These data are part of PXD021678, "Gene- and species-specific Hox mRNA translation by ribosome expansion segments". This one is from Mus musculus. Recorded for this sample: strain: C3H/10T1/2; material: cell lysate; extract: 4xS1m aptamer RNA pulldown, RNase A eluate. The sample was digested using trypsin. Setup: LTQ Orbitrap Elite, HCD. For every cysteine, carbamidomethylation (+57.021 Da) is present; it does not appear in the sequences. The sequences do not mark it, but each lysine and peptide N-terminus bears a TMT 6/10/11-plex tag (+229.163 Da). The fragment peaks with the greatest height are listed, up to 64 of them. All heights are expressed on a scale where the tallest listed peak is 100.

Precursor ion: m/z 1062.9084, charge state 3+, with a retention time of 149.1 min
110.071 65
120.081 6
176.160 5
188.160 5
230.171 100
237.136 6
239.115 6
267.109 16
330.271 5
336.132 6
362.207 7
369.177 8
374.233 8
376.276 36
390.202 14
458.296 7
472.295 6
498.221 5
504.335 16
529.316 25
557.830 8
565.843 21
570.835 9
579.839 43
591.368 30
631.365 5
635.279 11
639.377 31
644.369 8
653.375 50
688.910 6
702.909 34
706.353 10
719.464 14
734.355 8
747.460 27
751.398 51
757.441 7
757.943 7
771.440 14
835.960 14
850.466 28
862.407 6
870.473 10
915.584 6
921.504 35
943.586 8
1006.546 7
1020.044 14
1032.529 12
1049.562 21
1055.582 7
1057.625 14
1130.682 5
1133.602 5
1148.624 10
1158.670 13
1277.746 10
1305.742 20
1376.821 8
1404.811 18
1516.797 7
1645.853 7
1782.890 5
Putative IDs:
1. CKPVNTFVHES[-18.0106]LADVQAVCSQK (confidence 0.70)
2. CKPVNTFVHESLAD[-18.0106]VQAVCSQK (confidence 0.15)
Protein match: Ribonuclease pancreatic (RNASE1, P61823)
Position in protein: 66-87
Taxon: Bos taurus
Marked peaks (best match):
| m/z | ion |
|---|---|
| 230.171 | cleaved tag |
| 110.071 | immonium H |
| 751.398 | y4 |
| 653.375 | b7++ |
| 579.839 | b6++ |
| 376.276 | y1 |
| 921.504 | y6 |
| 702.909 | b8++ |
| 591.368 | y3 |
| 850.466 | y5 |
| 747.460 | b2 |
| 529.316 | b5++ |
| 1049.562 | y7 |
| 1305.742 | b7 |
| 1404.811 | b8 |
| 267.109 | int. HE |
| 504.335 | y2 |
| 1057.625 | b5 |
| 1020.044 | b14++ |
| 719.464 | a2 |
| 771.440 | b9++ |
| 835.960 | b10++ |
| 390.202 | b1 |
| 1158.670 | b6 |
| 1032.529 | y7-NH3 |
| 1277.746 | a7 |
| 870.473 | b11++ |
| 1148.624 | y8 |
| 570.835 | b6-H2O++ |
| 374.233 | b2++ |
| 644.369 | b7-H2O++ |
| 369.177 | int. S[-18.0106]LAD |
| 1376.821 | a8 |
| 943.586 | b4 |
| 1516.797 | y12 |
| 362.207 | a1 |
| 1645.853 | y13 |
| 472.295 | b4++ |
| 915.584 | a4 |
| 239.115 | int. HE-CO |
| 336.132 | int. HES[-18.0106] |
| 237.136 | int. VH |
| 120.081 | immonium F |
| 1782.890 | y14 |
| 1133.602 | b16++ |
| 1130.682 | a6 |